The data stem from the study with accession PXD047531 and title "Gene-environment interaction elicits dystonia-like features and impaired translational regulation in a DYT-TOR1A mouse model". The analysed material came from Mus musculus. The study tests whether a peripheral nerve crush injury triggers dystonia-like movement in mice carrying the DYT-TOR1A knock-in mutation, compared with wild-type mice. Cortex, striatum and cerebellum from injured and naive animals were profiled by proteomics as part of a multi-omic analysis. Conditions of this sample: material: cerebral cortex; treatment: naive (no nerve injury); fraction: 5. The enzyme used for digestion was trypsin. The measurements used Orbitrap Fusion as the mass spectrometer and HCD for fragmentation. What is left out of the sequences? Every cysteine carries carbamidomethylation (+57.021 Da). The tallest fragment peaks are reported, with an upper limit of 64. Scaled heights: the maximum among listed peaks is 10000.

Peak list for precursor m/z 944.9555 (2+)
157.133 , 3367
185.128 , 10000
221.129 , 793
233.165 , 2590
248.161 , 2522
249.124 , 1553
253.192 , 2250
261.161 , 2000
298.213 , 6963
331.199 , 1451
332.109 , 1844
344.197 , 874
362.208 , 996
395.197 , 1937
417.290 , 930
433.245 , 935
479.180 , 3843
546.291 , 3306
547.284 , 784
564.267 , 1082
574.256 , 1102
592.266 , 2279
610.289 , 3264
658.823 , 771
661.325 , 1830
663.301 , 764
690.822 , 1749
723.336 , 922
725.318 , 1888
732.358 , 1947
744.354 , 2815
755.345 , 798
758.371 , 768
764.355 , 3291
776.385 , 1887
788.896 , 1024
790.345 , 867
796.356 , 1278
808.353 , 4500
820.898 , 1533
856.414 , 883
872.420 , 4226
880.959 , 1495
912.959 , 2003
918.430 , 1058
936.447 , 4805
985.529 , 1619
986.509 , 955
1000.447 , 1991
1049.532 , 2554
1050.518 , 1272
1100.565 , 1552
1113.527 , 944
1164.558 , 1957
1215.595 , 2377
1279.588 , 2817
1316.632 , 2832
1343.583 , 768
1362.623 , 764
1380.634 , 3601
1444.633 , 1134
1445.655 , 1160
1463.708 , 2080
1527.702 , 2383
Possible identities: {"LAIFTDDIKM(ox)DSQM(ox)TK": "99%"}
Modifications: oxidation on M10 and oxidation on M14
Chemical formula: C80H133N19O29S2
Theoretical neutral mass: 1887.8958 Da
Precursor error: +0.3 ppm
Matched intensity: 60%
Taxon: Mus musculus
Observed mass: 1887.896 Da
Residues whose order the peaks leave open: L1-A2, K9-M10, S12-Q13, T15-K16
Peak annotations: a2 = 157.133 | b2 = 185.128 | y2 = 248.161 | b3 = 298.213 | y3-CH4SO = 331.199 | int TDD = 332.109 | int IFT-H2O = 344.197 | int IFT = 362.208 | y3 = 395.197 | int AIFT = 433.245 | int FTDD = 479.180 | y5-CH4SO = 546.291 | y5 = 610.289 | y6 = 725.318 | b7-H2O = 758.371 | y13-CH4SO++ = 764.355 | b7 = 776.385 | y13++ = 796.356 | y7-CH4SO = 808.353 | parent-CH4SO++ = 912.959 | parent-NH3++ = 936.447 | y8 = 1000.447 | y9-CH4SO = 1049.532 | y9 = 1113.527 | y10-CH4SO = 1164.558 | y11-CH4SO = 1279.588 | y11 = 1343.583 | y12-CH4SO = 1380.634 | y12 = 1444.633 | y13-CH4SO = 1527.702